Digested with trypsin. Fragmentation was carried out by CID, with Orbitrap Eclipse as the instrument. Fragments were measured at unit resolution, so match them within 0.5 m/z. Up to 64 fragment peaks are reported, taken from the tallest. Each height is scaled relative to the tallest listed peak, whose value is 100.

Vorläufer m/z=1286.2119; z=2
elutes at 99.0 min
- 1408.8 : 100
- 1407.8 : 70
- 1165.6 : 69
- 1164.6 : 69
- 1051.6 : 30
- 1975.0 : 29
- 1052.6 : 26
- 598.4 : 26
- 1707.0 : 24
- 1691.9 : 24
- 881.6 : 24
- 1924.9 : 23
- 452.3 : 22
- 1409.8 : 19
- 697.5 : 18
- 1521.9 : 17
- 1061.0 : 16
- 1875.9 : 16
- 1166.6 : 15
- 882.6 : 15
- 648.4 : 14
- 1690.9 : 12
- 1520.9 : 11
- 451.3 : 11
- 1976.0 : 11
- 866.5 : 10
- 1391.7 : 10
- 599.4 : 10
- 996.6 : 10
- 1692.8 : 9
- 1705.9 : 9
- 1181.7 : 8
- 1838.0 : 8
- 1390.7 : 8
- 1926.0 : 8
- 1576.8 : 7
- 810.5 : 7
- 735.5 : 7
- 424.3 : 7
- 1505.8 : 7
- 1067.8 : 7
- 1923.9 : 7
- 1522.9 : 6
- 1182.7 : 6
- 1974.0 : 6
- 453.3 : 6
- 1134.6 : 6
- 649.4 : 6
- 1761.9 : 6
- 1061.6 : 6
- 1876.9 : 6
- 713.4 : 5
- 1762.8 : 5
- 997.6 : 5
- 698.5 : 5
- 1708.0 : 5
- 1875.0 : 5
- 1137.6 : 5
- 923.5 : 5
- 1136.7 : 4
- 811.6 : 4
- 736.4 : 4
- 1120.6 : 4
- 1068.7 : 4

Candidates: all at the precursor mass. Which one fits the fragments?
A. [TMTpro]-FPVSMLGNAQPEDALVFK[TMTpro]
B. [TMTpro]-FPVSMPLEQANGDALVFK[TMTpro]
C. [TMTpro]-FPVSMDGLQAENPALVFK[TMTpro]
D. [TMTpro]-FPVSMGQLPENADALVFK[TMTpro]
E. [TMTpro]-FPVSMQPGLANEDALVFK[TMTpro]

(D)

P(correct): 99%
Fragment assignments:
- a1, 424.3
- y1, 451.3
- b1, 452.3
- b1 13C, 453.3
- y2, 598.4
- y2 13C, 599.4
- b3, 648.4
- b3 13C, 649.4
- y3, 697.5
- y3 13C, 698.5
- b4, 735.5
- b4 13C, 736.4
- y4, 810.5
- y4 13C, 811.6
- b5, 866.5
- y5, 881.6
- y5 13C, 882.6
- b6, 923.5
- y6, 996.6
- y6 13C, 997.6
- b7, 1051.6
- y7, 1067.8
- y7 13C, 1068.7
- a8, 1136.7
- b8, 1164.6
- y8, 1181.7
- y8 13C, 1182.7
- y10, 1407.8
- y11, 1520.9
- b13, 1690.9
- y13, 1705.9
- b14, 1761.9
- b14 13C, 1762.8
- b15, 1875.0
- y15, 1923.9
- b16, 1974.0